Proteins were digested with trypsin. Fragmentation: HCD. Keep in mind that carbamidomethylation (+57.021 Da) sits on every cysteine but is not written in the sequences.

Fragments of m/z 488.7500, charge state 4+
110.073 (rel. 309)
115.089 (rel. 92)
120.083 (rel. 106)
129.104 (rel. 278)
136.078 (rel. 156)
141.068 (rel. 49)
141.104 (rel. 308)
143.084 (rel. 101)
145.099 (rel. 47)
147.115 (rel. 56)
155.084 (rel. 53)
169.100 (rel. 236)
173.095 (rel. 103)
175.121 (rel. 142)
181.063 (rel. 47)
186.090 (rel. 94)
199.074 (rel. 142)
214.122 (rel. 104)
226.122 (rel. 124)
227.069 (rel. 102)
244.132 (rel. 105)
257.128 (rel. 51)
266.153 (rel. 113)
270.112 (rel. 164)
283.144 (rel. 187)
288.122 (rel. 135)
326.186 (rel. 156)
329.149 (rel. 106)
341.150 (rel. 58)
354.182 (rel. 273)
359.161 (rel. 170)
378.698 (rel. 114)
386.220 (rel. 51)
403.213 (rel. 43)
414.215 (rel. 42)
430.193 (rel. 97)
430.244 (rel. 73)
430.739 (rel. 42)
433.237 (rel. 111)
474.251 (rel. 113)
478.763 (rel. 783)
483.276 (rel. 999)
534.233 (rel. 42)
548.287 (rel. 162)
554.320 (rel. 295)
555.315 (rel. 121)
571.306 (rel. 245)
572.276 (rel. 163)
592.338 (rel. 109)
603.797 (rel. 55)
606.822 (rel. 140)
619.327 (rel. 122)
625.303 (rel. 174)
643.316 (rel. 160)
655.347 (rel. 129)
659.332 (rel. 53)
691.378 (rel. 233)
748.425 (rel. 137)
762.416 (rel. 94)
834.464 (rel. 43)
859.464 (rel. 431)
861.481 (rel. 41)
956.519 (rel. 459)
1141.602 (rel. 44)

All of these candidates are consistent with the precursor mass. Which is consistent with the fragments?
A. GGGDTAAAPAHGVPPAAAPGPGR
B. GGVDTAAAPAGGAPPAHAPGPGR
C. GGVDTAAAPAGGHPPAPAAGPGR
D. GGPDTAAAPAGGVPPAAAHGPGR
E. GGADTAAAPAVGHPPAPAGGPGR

B fits best. The matched b and y ions number 3 for A, 14 for B, 11 for C, 2 for D and 4 for E.

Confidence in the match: probable
Peak identities: 110.07 = imm(H), 115.09 = int AA-CO, 141.10 = int AP-CO, 143.08 = int AA, 145.10 = int TA-CO, 155.08 = int PG, 169.10 = int AP, 173.10 = int TA, 175.12 = y1, 186.09 = int AGG, 214.12 = b3, 226.12 = int PAG, 244.13 = int TAA, 257.13 = int AGGA, 266.15 = int APP, 270.11 = int DTA-H2O, 283.14 = int PAGG, 288.12 = int DTA, 329.15 = b4, 354.18 = int PAGGA, 359.16 = int DTAA, 386.22 = y4, 403.21 = int PPAH, 474.25 = int PPAHA, 478.76 = y10^2+, 483.28 = y5, 571.31 = y13^2+, 572.28 = b7, 606.82 = y14^2+, 625.30 = b8-H2O, 643.32 = b8, 655.35 = y15^2+, 691.38 = y7, 762.42 = y8, 859.46 = y9, 956.52 = y10, 1141.60 = y13